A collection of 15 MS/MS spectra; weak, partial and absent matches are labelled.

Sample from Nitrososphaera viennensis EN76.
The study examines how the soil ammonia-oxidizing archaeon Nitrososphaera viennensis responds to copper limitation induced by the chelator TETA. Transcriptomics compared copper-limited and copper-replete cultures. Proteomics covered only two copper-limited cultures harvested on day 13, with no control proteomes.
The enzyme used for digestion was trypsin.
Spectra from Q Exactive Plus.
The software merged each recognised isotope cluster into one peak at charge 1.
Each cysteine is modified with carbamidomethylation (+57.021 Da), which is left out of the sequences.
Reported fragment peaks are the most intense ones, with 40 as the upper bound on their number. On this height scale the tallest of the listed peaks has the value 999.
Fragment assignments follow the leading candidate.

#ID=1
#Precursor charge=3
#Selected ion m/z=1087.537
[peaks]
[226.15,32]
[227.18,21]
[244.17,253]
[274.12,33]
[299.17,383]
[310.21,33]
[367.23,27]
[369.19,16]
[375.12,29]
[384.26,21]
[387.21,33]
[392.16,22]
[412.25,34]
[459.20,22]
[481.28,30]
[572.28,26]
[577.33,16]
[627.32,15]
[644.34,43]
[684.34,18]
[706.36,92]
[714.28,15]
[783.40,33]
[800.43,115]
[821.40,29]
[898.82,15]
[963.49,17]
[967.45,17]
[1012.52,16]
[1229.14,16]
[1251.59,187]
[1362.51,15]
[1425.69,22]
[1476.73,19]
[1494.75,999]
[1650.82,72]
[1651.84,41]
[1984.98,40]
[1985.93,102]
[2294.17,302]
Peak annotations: 244.17 (y2 +PK) | 577.33 (y5 +YGL) | 821.40 (y7 +DE) | 1494.75 (y13) | 1650.82 (y15 +GV) | 1984.98 (y18 +GNY) | 2294.17 (y21 +PLV) | 1229.14 (y22++ +Y) | 299.17 (b3 +GQI) | 412.25 (b4 +L) | 572.28 (b5 +C) | 967.45 (b8 +MTY) | 226.15 (y2-H2O) | 1476.73 (y13-H2O) | 384.26 (a4) | 227.18 (internal IL) | 274.12 (internal LC) | 310.21 (internal PLV) | 367.23 (internal PLVG) | 387.21 (internal ILC) | 392.16 (internal GNYG) | 481.28 (internal PLVGN) | 644.34 (internal PLVGNY)
Best candidate: GQILCMTYPLVGNYGVPSFDVKDEYGLPK (good, 90%)
Calculated monoisotopic mass: 3259.5934 Da; From protein: Carbamoyl phosphate synthase small chain (carA, A0A060HHP4); Stretches of unproven order: G1-I3, M6-T7, P9-V11, G12-Y14, G15-V16, P17-K22, D23-E24, Y25-L27, P28-K29

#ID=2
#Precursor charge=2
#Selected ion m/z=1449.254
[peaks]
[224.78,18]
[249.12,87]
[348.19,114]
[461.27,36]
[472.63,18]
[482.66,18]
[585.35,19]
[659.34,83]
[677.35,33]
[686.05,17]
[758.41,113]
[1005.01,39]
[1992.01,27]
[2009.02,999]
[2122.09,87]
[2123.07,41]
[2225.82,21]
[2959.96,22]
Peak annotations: 2009.02 (y17) | 1005.01 (y17++) | 2122.09 (y18 +I) | 249.12 (b2 +TF) | 348.19 (b3 +V) | 461.27 (b4 +I) | 677.35 (b6 +DT) | 659.34 (b6-H2O) | 758.41 (b7-H2O)
Best candidate: TFVIDTVIPSLTEYEDVLITREESK (good, 90%)
Calculated monoisotopic mass: 2896.4957 Da; From protein: Uncharacterized protein (NVIE_005330, A0A060HDC1); Stretches of unproven order: T1-F2, D5-T6, P9-K25

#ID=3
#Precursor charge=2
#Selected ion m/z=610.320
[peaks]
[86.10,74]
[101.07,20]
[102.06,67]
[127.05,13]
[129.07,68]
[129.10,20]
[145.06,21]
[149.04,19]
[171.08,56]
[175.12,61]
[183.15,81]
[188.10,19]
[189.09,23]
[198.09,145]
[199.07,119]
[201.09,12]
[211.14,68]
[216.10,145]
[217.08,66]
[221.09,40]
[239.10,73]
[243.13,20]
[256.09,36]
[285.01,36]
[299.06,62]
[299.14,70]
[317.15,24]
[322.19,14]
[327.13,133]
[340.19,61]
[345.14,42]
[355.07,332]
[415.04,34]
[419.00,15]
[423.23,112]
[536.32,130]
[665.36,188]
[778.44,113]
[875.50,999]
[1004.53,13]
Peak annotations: 175.12 (y1 +R) | 322.19 (y2 +F) | 423.23 (y3 +T) | 536.32 (y4 +I) | 665.36 (y5 +E) | 778.44 (y6 +L) | 875.50 (y7 +P) | 1004.53 (y8 +E) | 129.07 (b2 +AG) | 216.10 (b3 +S) | 345.14 (b4 +E) | 198.09 (b3-H2O) | 327.13 (b4-H2O) | 101.07 (a2) | 188.10 (a3) | 317.15 (a4) | 127.05 (internal GS-H2O) | 145.06 (internal GS) | 183.15 (internal PL-CO) | 189.09 (internal SE-CO) | 199.07 (internal SE-H2O) | 211.14 (internal PL) | 217.08 (internal SE) | 243.13 (internal LE) | 340.19 (internal EPL) | 86.10 (L/I immonium) | 102.06 (E immonium)
Best candidate: AGSEPLEITFR (firm, 99%)
Calculated monoisotopic mass: 1218.6245 Da; From protein: DUF432 domain-containing protein (NVIE_000120, A0A060HBN5); Stretches of unproven order: A1-G2

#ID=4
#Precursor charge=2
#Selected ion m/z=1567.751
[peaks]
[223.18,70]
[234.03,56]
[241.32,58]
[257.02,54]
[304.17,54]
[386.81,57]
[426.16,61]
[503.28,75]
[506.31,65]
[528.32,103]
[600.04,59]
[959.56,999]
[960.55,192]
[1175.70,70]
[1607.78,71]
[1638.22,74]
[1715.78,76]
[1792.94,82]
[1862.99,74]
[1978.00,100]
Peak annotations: 503.28 (y5) | 959.56 (y9) | 1862.99 (y18) | 1978.00 (y19 +D) | 528.32 (internal PVFIA)
Best candidate: GTQYYAEACLDAGCAFVNAIPVFIASTPK (tentative, 60%)

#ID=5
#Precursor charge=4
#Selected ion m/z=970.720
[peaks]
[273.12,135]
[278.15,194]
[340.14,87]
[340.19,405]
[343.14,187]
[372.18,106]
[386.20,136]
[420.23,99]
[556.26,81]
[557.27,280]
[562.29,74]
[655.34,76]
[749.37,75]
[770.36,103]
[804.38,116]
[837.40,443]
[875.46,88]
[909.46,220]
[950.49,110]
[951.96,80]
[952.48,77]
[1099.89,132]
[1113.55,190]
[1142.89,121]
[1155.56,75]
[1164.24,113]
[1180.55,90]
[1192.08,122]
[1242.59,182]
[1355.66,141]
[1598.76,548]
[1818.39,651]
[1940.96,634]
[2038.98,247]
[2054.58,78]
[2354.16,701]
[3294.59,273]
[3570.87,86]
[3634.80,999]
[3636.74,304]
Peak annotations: 278.15 (y2 +MK) | 420.23 (y4 +AA) | 837.40 (y7 +CKE) | 950.49 (y8 +L) | 1113.55 (y9 +Y) | 557.27 (y9++) | 1242.59 (y10 +E) | 1355.66 (y11 +L) | 1598.76 (y14 +GAD) | 2038.98 (y18) | 1155.56 (y21++ +GIT) | 3634.80 (y33) | 909.46 (y33++++) | 343.14 (b3 +NMP) | 340.19 (internal PLE) | 556.26 (internal PLETD) | 655.34 (internal PLETDV)
Best candidate: NMPLETDVDQDKIAGITHGFVGADLEYLCKEAAMK (good, 90%)
Calculated monoisotopic mass: 3878.8529 Da; From protein: AAA family ATPase, CDC48 subfamily protein (cdc48-6, A0A060HU21); Stretches of unproven order: N1-M2, L4-A14, G15-T17, H18-V21, G22-D24, C29-E31, M34-K35

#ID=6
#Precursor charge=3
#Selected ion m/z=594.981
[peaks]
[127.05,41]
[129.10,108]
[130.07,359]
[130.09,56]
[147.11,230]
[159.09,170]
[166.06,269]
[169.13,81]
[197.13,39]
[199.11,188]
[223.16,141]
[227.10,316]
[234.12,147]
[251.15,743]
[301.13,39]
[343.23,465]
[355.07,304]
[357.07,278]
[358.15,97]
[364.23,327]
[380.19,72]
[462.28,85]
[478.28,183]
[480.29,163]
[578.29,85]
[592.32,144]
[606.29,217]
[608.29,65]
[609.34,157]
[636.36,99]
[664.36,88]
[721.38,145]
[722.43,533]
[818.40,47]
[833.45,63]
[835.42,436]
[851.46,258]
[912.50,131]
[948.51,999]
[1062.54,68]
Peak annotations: 147.11 (y1 +K) | 343.23 (y3 +PV) | 480.29 (y4 +H) | 609.34 (y5 +E) | 722.43 (y6 +I) | 851.46 (y7 +E) | 948.51 (y8 +P) | 251.15 (b2 +IH) | 364.23 (b3 +I) | 478.28 (b4 +N) | 664.36 (b5 +W) | 721.38 (b6 +G) | 835.42 (b7 +N) | 129.10 (y1-H2O) | 130.09 (y1-NH3) | 462.28 (y4-H2O) | 833.45 (y7-H2O) | 818.40 (b7-NH3) | 223.16 (a2) | 636.36 (a5) | 169.13 (internal PV-CO) | 197.13 (internal PV) | 199.11 (internal PE-CO) | 227.10 (internal PE) | 301.13 (internal NW) | 358.15 (internal NWG) | 380.19 (internal IEH) | 606.29 (internal PEIEH) | 159.09 (W immonium)
Best candidate: IHINWGNPEIEHPVK (firm, 99%)
Calculated monoisotopic mass: 1781.9213 Da; From protein: Putative digeranylgeranylglycerophospholipid reductase (NVIE_012510, A0A060HFV5); Stretches of unproven order: I1-H2, P13-V14

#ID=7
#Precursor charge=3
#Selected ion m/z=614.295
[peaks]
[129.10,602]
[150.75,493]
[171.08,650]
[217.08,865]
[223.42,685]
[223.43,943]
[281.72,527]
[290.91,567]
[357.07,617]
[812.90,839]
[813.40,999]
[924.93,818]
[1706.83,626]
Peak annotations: 812.90 (y14++) | 217.08 (b2 +TD) | 129.10 (y1-H2O) | 813.40 (y14++ iso1)
Best candidate: TDGGFRM(+15.99)DVDDIKVEK (tentative, 60%)

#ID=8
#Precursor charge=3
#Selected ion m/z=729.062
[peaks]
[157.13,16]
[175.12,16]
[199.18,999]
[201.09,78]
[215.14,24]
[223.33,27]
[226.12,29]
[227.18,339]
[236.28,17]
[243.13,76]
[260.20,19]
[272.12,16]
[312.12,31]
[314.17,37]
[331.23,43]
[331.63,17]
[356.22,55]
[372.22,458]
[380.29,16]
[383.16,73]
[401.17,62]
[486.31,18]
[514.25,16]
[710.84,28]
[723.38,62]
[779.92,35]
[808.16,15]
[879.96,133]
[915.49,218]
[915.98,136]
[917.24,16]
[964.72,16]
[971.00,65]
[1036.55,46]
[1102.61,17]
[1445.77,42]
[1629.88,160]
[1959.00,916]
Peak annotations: 260.20 (y2 +IK) | 331.23 (y3 +A) | 1102.61 (y10) | 1445.77 (y13 +VDE) | 723.38 (y13++) | 779.92 (y14++ +I) | 1629.88 (y15 +A) | 879.96 (y16++ +E) | 915.49 (y17++ +A) | 1959.00 (y18 +E) | 1036.55 (y19++ +I) | 227.18 (b2 +LI) | 356.22 (b3 +E) | 971.00 (y18-H2O++) | 199.18 (a2) | 201.09 (internal EA) | 215.14 (internal IE-CO) | 243.13 (internal IE) | 272.12 (internal AEA) | 314.17 (internal IEA) | 401.17 (internal EAEA)
Best candidate: LIEAEAIVDEGRKATEEAIK (firm, 99%)
Calculated monoisotopic mass: 2184.1638 Da; From protein: Multifunctional fusion protein (rpoA, A0A060HJ87); Stretches of unproven order: V8-E10, G11-E17, I19-K20

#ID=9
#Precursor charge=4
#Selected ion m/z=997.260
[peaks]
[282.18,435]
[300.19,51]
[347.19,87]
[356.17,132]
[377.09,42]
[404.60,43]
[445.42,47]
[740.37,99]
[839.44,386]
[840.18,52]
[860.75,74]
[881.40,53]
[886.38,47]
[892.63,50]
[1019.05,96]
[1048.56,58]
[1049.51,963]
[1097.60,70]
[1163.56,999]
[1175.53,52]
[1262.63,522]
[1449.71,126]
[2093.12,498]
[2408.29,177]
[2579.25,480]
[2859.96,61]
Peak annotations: 347.19 (y3 +EAK) | 1049.51 (y9) | 1163.56 (y10 +N) | 1262.63 (y11 +V) | 356.17 (b3 +FAH) | 740.37 (b7) | 839.44 (b8 +V) | 2093.12 (b20)
Best candidate: FAHDGLVVPAATLRPETLFGVTNMWVNPDVEYVEAK (tentative, 60%)

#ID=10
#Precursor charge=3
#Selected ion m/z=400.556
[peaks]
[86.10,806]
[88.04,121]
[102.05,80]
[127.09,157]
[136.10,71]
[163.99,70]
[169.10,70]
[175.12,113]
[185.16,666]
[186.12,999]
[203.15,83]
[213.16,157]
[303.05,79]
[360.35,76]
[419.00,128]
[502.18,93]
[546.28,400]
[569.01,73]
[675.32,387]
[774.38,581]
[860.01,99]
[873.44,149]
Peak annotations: 175.12 (y1 +R) | 546.28 (y4 +FSH) | 675.32 (y5 +E) | 774.38 (y6 +V) | 873.44 (y7 +V) | 186.12 (a2) | 185.16 (internal VL-CO) | 213.16 (internal VL) | 86.10 (L/I immonium) | 102.05 (E immonium)
Best candidate: NVLVVEFSHR (firm, 99%)
Calculated monoisotopic mass: 1198.6459 Da; From protein: CCA-adding enzyme (cca, A0A060HNR9); Stretches of unproven order: N1-L3, F7-H9

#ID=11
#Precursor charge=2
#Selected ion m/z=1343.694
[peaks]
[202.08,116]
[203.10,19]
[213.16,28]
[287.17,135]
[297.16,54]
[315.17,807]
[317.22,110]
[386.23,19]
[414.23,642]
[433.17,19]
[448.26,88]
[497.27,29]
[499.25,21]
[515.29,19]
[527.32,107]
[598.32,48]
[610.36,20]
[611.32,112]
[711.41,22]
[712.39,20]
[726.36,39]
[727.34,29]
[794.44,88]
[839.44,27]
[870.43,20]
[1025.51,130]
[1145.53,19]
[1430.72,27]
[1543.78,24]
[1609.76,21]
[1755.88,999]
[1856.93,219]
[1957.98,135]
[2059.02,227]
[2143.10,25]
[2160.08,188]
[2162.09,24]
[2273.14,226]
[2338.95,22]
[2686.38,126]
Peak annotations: 317.22 (y3 +GIK) | 448.26 (y4 +M) | 611.32 (y5 +Y) | 726.36 (y6 +D) | 839.44 (y7 +L) | 1025.51 (y8 +W) | 1430.72 (y11 +YNK) | 1755.88 (y14 +PDI) | 1856.93 (y15 +T) | 1957.98 (y16 +T) | 2059.02 (y17 +T) | 2160.08 (y18 +T) | 2273.14 (y19 +I) | 202.08 (b2 +NS) | 315.17 (b3 +L) | 414.23 (b4 +V) | 527.32 (b5 +I) | 297.16 (b3-H2O) | 610.36 (b6-H2O) | 711.41 (b7-H2O) | 712.39 (b7-NH3) | 287.17 (a3) | 2686.38 (precursor) | 203.10 (internal TT) | 213.16 (internal LV)
Best candidate: NSLVITTTTPDIYNKWLDYMGIK (firm, 99%)
Calculated monoisotopic mass: 2685.3724 Da; From protein: Putative iron-containing alcohol dehydrogenase (NVIE_027580, A0A060HPH1); Stretches of unproven order: N1-S2, P10-I12, Y13-K15, G21-K23

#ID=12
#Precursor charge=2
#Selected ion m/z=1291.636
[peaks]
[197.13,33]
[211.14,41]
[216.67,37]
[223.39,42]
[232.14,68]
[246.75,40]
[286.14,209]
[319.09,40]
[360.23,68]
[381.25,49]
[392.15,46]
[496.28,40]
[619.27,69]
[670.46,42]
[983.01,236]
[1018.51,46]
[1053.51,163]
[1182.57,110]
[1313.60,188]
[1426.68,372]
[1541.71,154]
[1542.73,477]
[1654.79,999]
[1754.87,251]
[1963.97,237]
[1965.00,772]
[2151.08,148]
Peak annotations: 232.14 (y2 +GR) | 360.23 (y3 +K) | 1053.51 (y9) | 1182.57 (y10 +E) | 1313.60 (y11 +M) | 1426.68 (y12 +L) | 1541.71 (y13 +D) | 1654.79 (y14 +L) | 1963.97 (y17 +PLV) | 286.14 (b3 +GVE) | 619.27 (b6 +FDA) | 211.14 (internal PL) | 392.15 (internal EFD)
Best candidate: GVEFDAPLVLDLMEGCYLAEKGR (good, 90%)
Calculated monoisotopic mass: 2581.2556 Da; From protein: tRNA-splicing endonuclease (endA2, A0A060HD49); Stretches of unproven order: G1-E3, F4-A6, P7-V9, G15-E20, G22-R23

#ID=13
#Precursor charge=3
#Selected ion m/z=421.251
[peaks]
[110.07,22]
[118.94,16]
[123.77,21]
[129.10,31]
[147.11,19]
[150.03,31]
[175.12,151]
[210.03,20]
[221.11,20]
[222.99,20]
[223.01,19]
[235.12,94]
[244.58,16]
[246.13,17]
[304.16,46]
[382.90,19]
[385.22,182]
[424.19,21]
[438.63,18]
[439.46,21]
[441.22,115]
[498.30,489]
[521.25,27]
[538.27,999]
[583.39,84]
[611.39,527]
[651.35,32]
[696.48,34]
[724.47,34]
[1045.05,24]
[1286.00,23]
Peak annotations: 175.12 (y1 +R) | 304.16 (y2 +E) | 441.22 (y3 +H) | 221.11 (y3++) | 538.27 (y4 +P) | 651.35 (y5 +I) | 385.22 (b3 +RLD) | 498.30 (b4 +L) | 611.39 (b5 +I) | 724.47 (b6 +I) | 424.19 (y3-NH3) | 583.39 (a5) | 696.48 (a6) | 235.12 (internal PH) | 110.07 (H immonium)
Best candidate: RLDLIIPHER (firm, 99%)
Calculated monoisotopic mass: 1260.7303 Da; From protein: Nitrogen regulatory protein P-II (NVIE_014570, A0A060HJJ5); Stretches of unproven order: R1-D3

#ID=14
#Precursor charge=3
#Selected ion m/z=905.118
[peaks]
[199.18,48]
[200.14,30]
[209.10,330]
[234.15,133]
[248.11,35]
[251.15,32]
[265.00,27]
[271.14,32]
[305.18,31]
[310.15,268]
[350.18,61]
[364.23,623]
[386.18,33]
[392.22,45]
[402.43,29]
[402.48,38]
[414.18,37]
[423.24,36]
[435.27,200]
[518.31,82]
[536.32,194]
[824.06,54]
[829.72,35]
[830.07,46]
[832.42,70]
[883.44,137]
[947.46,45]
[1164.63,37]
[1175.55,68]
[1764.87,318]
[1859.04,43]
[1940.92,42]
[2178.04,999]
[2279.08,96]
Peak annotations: 234.15 (y2 +SK) | 305.18 (y3 +A) | 392.22 (y4 +S) | 518.31 (y9++) | 1164.63 (y10 +E) | 1764.87 (y15) | 2178.04 (y20) | 2279.08 (y21 +T) | 1175.55 (y22++ +A) | 364.23 (b3 +IIH) | 435.27 (b4 +A) | 536.32 (b5 +T) | 199.18 (a2) | 209.10 (internal HA) | 251.15 (internal IH) | 310.15 (internal HAT) | 414.18 (internal PGMGA) | 423.24 (internal IHAT)
Best candidate: IIHATPGMGAPMDEQELRNFLSASK (good, 90%)
Calculated monoisotopic mass: 2712.3364 Da; From protein: Putative Pyridoxamine 5'-phosphate oxidase (NVIE_007030, A0A060HP24); Stretches of unproven order: I1-H3, P6-A10, P11-Q15, L17-L21, S24-K25

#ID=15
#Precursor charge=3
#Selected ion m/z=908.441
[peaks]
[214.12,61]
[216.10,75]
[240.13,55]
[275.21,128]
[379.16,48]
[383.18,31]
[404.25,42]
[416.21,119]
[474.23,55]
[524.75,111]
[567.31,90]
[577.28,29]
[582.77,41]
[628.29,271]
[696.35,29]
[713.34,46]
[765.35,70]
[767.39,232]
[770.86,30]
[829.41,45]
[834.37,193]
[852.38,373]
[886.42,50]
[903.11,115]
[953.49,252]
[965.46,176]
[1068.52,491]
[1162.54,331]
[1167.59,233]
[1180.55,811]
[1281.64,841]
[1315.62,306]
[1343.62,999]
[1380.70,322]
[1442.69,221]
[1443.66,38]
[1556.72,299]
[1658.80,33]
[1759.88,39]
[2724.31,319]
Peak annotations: 275.21 (y2 +KK) | 404.25 (y3 +E) | 567.31 (y4 +Y) | 696.35 (y5 +E) | 767.39 (y6 +A) | 953.49 (y8 +SV) | 1068.52 (y9 +D) | 1167.59 (y10 +V) | 1281.64 (y11 +N) | 1380.70 (y12 +V) | 829.41 (y14++ +NY) | 416.21 (b3 +RMQ) | 628.29 (b5 +PD) | 765.35 (b6 +H) | 383.18 (b6++) | 852.38 (b7 +S) | 965.46 (b8 +I) | 1180.55 (b10 +TN) | 1343.62 (b11 +Y) | 1442.69 (b12 +V) | 1556.72 (b13 +N) | 834.37 (b7-H2O) | 474.23 (b8-H2O++) | 524.75 (b9-H2O++) | 1162.54 (b10-H2O) | 713.34 (b12-NH3++) | 1315.62 (a11) | 214.12 (internal VN) | 216.10 (internal TN) | 379.16 (internal TNY)
Best candidate: RMQPDHSITNYVNVDSVAEYEKK (firm, 99%)
Calculated monoisotopic mass: 2722.3021 Da; From protein: Putative glyoxalase/bleomycin resistance domain protein (NVIE_014480, A0A060HGD4); Stretches of unproven order: R1-Q3, P4-D5, S16-V17